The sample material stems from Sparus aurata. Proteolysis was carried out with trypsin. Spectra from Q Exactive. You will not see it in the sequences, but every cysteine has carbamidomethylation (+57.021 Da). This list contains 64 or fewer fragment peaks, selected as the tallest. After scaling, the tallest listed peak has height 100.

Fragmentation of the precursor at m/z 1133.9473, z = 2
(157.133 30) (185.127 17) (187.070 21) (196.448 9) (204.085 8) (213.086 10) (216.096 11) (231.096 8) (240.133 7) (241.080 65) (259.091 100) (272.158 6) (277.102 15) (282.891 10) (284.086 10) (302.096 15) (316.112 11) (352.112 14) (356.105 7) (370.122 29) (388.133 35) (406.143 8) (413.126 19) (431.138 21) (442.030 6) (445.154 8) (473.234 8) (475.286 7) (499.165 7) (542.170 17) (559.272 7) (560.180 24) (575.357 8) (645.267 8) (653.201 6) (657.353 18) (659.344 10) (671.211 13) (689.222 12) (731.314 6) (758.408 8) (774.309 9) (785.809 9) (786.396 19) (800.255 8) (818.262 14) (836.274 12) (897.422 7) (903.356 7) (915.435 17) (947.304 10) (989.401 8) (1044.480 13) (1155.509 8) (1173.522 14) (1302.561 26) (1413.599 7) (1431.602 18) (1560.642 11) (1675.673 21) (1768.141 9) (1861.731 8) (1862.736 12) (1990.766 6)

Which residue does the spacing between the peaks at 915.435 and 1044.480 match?
The spacing of 129.045 matches glutamate (E), whose residue mass is 129.043.

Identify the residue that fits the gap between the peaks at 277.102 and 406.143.
The gap is 129.041, which matches glutamate (E), residue mass 129.043.

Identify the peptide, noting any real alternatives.
AISQKEEEEEEEEDGEEEE, 0.99

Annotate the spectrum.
{"157.13": "a2", "185.13": "b2", "187.07": "internal GE", "216.10": "internal SQ", "259.09": "y2-H2O", "272.16": "b3", "277.10": "y2", "284.09": "internal EDG-H2O", "302.10": "internal EDG", "316.11": "internal GEE", "388.13": "y3-H2O", "406.14": "y3", "431.14": "internal EEDG", "445.15": "internal GEEE", "473.23": "internal SQKE", "657.35": "b6", "689.22": "y6-H2O", "786.40": "b7", "818.26": "y7-H2O", "836.27": "y7", "897.42": "b8-H2O", "915.44": "b8", "947.30": "y8-H2O", "1044.48": "b9", "1155.51": "b10-H2O", "1173.52": "b10", "1302.56": "b11", "1413.60": "b12-H2O", "1431.60": "b12", "1560.64": "b13", "1675.67": "b14", "1861.73": "b16", "1862.74": "b16 isotope", "1990.77": "b17"}

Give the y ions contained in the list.
y2, y3 and y7.

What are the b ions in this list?
b2, b3, b6, b7, b8, b9, b10, b11, b12, b13, b14, b16 and b17.